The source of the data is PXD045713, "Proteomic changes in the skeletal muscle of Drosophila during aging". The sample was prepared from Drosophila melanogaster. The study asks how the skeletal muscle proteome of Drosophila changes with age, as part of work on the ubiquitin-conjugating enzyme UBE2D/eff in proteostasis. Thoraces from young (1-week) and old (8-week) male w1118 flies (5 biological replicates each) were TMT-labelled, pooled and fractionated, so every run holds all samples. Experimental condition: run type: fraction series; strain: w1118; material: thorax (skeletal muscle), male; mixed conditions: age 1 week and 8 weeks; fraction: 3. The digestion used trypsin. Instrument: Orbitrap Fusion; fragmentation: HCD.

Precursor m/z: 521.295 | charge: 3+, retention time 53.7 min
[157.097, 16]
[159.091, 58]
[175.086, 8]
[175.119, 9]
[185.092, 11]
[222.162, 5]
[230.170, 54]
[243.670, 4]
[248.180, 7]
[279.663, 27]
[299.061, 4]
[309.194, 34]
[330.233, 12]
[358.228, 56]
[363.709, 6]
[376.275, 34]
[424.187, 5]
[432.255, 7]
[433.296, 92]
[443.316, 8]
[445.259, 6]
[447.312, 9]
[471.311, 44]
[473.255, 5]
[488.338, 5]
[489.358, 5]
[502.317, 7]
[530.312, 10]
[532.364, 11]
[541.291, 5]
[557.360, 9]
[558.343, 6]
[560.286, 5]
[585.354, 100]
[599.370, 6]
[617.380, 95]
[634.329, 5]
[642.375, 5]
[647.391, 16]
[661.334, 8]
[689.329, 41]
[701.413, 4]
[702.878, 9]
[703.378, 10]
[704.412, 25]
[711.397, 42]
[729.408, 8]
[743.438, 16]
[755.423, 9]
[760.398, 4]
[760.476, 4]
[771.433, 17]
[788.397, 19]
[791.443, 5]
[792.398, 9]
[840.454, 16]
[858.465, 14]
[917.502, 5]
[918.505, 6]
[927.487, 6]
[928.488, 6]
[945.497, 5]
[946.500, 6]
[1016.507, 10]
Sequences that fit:
1. [+229.1629]-QINWSSPSGK[+229.1629] (99%)
Formula: C64[13C]8H114N16[15N]2O20
Matched intensity: 68%
Bonds covered: 8 of 9
Measured neutral mass: 1560.863 Da
Ions assigned: 585.354 = b3 | 617.380 = y4 | 433.296 = y2 | 159.091 = imm. W | 358.228 = b1 | 230.170 = tag ion | 471.311 = b2 | 376.275 = y1 | 309.194 = y4^2+ | 704.412 = y5 | 771.433 = b4 | 157.097 = int SP-CO | 743.438 = a4 | 840.454 = b5-H2O | 858.465 = b5 | 330.233 = a1 | 185.092 = int SP | 557.360 = a3 | 443.316 = a2 | 502.317 = y3-H2O | 928.488 = b6-H2O M+1 | 946.500 = b6 M+1 | 927.487 = b6-H2O | 599.370 = y4-H2O | 791.443 = y6 | 945.497 = b6 | 917.502 = a6